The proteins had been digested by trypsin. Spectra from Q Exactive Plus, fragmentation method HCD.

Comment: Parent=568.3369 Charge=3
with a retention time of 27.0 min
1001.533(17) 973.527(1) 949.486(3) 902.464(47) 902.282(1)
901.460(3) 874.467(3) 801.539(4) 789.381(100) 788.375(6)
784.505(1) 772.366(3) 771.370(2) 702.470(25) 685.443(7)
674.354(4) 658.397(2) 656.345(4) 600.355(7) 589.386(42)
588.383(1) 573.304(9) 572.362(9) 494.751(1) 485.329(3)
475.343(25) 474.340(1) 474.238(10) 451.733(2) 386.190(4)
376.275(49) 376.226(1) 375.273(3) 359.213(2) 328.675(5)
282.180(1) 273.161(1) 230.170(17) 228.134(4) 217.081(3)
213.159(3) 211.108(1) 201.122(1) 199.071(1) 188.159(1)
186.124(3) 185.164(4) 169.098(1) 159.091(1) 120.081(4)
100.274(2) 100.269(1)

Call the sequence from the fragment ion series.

For the precursor at m/z 568.3369 in charge state 3+, the neutral mass is 1701.989 Da.

Starting from water plus a proton (19.018), the y series reads from the C-terminus:
y1 376.275: +357.257 = K(+229.16)
y2 475.343: +99.068 = V
y3 589.386: +114.043 = N
y4 702.470: +113.084 = L/I
y5 801.539: +99.069 = V
Spacing between the final y ion and MH+: 901.46 = a gap of unknown composition

b ladder, starting at 1.007 for a proton, read from the N-terminus:
b1 359.213: +358.206 = E with the terminal +229.16
b2 474.238: +115.025 = D
b3 573.304: +99.066 = V
b4 674.354: +101.050 = T
b5 789.381: +115.027 = D
b6 902.464: +113.083 = L/I
b7 1001.533: +99.069 = V

We match the spectrum to (+229.16)-EDVTDIVLNVK(+229.16), calculated mass 1701.992 Da. Note that the steps do not separate L from I.

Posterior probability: 99%
Peaks accounted for: 185.164 is IV-CO internal; 199.071 is TD-H2O internal; 201.122 is VT internal; 213.159 is IV internal; 217.081 is TD internal; 228.134 is LN internal; 230.170 is tag ion; 359.213 is b1; 376.275 is y1; 474.238 is b2; 475.343 is y2; 572.362 is y3-NH3; 573.304 is b3; 589.386 is y3; 656.345 is b4-H2O; 674.354 is b4; 685.443 is y4-NH3; 702.470 is y4; 771.370 is b5-H2O; 784.505 is y5-NH3; 789.381 is b5; 801.539 is y5; 874.467 is a6; 902.464 is b6; 1001.533 is b7